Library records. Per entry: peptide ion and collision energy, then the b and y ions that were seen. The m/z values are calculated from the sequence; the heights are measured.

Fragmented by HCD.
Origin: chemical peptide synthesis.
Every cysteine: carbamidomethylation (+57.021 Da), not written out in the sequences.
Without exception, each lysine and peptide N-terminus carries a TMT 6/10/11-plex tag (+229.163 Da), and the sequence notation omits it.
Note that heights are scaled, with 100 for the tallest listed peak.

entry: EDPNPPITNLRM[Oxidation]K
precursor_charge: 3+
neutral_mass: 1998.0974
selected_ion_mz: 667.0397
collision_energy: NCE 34
Mz: [359.2128, 376.2757, 474.2397, 523.3112, 571.2925, 609.3655, 657.8919, 685.3354, 738.9041, 763.4398, 992.5250]
int: [15, 7, 100, 3, 3, 2, 17, 29, 3, 17, 2]
annotation: ["b1", "y1", "b2", "y2", "b3", "y8^2+", "y9^2+", "b4", "b11^2+", "y11^2+", "b7"]

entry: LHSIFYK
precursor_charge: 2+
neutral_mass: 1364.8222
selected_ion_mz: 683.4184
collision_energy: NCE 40
Mz: [343.2543, 376.2757, 480.3132, 539.3391, 567.3452, 680.4293, 686.4075, 799.4915, 827.4977, 886.5236, 990.5610, 1023.5825]
int: [100, 63, 53, 72, 65, 22, 57, 27, 13, 34, 5, 17]
annotation: ["b1", "y1", "b2", "y2", "b3", "b4", "y3", "y4", "b5", "y5", "b6", "y6"]

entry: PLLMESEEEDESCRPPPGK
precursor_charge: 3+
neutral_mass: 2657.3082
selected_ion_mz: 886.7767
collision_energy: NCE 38
Mz: [265.6786, 314.2050, 327.2230, 362.7314, 376.2757, 433.2972, 440.3070, 440.7820, 520.7972, 530.3500, 553.3911, 564.3133, 627.4027, 628.8346, 684.4316, 686.3480, 724.4555, 750.8693, 813.4742, 879.9119, 900.5062, 923.4280, 967.9373, 987.9492, 1029.5488, 1040.5873, 1053.4695, 1110.0115, 1127.6193, 1158.5914, 1166.5536, 1256.6619, 1287.6340, 1371.6888, 1402.6609, 1531.7035]
int: [11, 29, 7, 22, 28, 13, 88, 5, 4, 68, 74, 30, 88, 61, 29, 12, 100, 6, 29, 3, 10, 13, 13, 8, 12, 2, 13, 6, 4, 10, 3, 8, 5, 3, 13, 3]
annotation: ["y3^2+", "y4^2+", "b1", "y5^2+", "y1", "y2", "b2", "y6^2+", "y7^2+", "y3", "b3", "y8^2+", "y4", "y9^2+", "b4", "y10^2+", "y5", "y11^2+", "b5", "y13^2+", "b6", "y14^2+", "b14^2+", "y15^2+", "b7", "y7", "y16^2+", "y17^2+", "y8", "b8", "y18^2+", "y9", "b9", "y10", "b10", "b11"]

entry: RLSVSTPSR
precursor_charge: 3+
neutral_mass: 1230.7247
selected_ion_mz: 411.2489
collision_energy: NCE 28
Mz: [175.1190, 180.1055, 193.6393, 293.6974, 359.2037, 437.2714, 485.7978, 529.3138, 646.3519, 733.3839, 846.4680, 873.5355]
int: [34, 17, 11, 6, 100, 79, 12, 51, 13, 9, 8, 13]
annotation: ["y1", "y3^2+", "b1^2+", "b3^2+", "y3", "b6^2+", "b7^2+", "b8^2+", "y6", "y7", "y8", "b6"]